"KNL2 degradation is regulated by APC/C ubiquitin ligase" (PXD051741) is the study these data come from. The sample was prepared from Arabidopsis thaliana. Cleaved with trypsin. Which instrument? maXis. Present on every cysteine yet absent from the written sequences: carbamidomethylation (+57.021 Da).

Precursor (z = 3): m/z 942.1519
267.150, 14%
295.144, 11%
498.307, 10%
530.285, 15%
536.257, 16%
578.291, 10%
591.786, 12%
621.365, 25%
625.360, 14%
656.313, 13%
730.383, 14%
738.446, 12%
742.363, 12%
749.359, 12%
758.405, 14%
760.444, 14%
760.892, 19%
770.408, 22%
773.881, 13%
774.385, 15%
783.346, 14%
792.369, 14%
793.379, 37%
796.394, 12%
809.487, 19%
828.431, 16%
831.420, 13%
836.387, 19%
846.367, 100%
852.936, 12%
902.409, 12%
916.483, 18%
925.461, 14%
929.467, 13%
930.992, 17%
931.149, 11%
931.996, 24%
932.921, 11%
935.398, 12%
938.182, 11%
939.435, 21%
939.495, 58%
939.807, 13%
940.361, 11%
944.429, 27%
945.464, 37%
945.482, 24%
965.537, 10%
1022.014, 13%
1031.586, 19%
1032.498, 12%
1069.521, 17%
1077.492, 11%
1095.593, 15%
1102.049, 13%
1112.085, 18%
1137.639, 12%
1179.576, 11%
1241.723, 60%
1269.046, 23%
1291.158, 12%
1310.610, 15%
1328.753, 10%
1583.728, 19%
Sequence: RPYWTESYVQWSPLGTYLVTLHK
Conf.: 0.90
Lower-ranked matches: none
Mods: none | Chemical formula: C135H194N32O35 | Monoisotopic mass: 2823.4384 Da | Bonds covered: 6 of 22 | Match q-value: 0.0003
Ions assigned:
267.150, 14% = ?
295.144, 11% = ?
498.307, 10% = y4
530.285, 15% = ?
536.257, 16% = ?
578.291, 10% = ?
591.786, 12% = b9++
621.365, 25% = y11++
625.360, 14% = ?
656.313, 13% = ?
730.383, 14% = ?
738.446, 12% = ?
742.363, 12% = ?
749.359, 12% = ?
758.405, 14% = ?
760.444, 14% = ?
760.892, 19% = ?
770.408, 22% = ?
773.881, 13% = ?
774.385, 15% = ?
783.346, 14% = ?
792.369, 14% = b12++
793.379, 37% = ?
796.394, 12% = ?
809.487, 19% = ?
828.431, 16% = ?
831.420, 13% = ?
836.387, 19% = ?
846.367, 100% = ?
852.936, 12% = ?
902.409, 12% = b7-H2O
916.483, 18% = ?
925.461, 14% = ?
929.467, 13% = ?
930.992, 17% = ?
931.149, 11% = ?
931.996, 24% = ?
932.921, 11% = ?
935.398, 12% = ?
938.182, 11% = ?
939.435, 21% = ?
939.495, 58% = ?
939.807, 13% = ?
940.361, 11% = ?
944.429, 27% = ?
945.464, 37% = ?
945.482, 24% = ?
965.537, 10% = ?
1022.014, 13% = ?
1031.586, 19% = y9
1032.498, 12% = ?
1069.521, 17% = ?
1077.492, 11% = ?
1095.593, 15% = ?
1102.049, 13% = ?
1112.085, 18% = ?
1137.639, 12% = ?
1179.576, 11% = ?
1241.723, 60% = y11
1269.046, 23% = ?
1291.158, 12% = ?
1310.610, 15% = b10
1328.753, 10% = y12
1583.728, 19% = b12